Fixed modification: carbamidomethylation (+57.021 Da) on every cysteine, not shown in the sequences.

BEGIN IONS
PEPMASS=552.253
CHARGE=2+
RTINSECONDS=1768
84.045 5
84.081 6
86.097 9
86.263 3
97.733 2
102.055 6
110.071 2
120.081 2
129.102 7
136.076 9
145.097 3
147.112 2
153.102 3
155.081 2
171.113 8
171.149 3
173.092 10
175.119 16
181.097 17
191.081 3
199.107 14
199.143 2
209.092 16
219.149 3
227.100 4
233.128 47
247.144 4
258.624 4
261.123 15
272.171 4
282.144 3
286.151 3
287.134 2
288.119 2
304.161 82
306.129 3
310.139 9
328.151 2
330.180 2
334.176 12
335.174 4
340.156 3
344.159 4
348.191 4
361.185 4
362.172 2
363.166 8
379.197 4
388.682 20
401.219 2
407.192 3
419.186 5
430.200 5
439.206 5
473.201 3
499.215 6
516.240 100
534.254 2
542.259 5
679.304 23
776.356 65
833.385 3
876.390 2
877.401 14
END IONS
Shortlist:
- EPTPYPDER - 99%
Modifications: none; Elemental formula: C48H70N12O18; Calculated mass: 1102.4931 Da; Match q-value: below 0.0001; Precursor neutral mass: 1102.491 Da; Order taken from the database: E1-P2
Fragment ions: E-H2O immonium (84.045) | a(1) (102.055) | Y immonium (136.076) | y(1) (175.119) | a(2) (199.107) | b(2)-H2O (209.092) | b(2) (227.100) | int(PY-CO) (233.128) | y(4)(2+) (258.624) | int(PY) (261.123) | y(2)-H2O (286.151) | y(2)-NH3 (287.134) | y(2) (304.161) | b(3)-H2O (310.139) | b(3) (328.151) | y(5)(2+) (340.156) | int(TPY-H2O) (344.159) | int(TPY) (362.172) | y(6)(2+) (388.682) | b(4)-H2O (407.192) | y(3) (419.186) | y(7)-H2O(2+) (430.200) | y(7)(2+) (439.206) | int(PYPD) (473.201) | y(4)-NH3 (499.215) | y(4) (516.240) | y(5) (679.304) | y(6) (776.356) | y(7) (877.401)

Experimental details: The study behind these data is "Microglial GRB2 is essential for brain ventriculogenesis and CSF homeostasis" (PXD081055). Source species: Mus musculus. Conditions of this sample: material: whole brain; genotype: microglia-specific Grb2 knockout (Cx3cr1-Cre Grb2 fl/fl); health: hydrocephalus. Proteins were proteolysed with trypsin. MS/MS on Q Exactive Plus, fragmentation by HCD.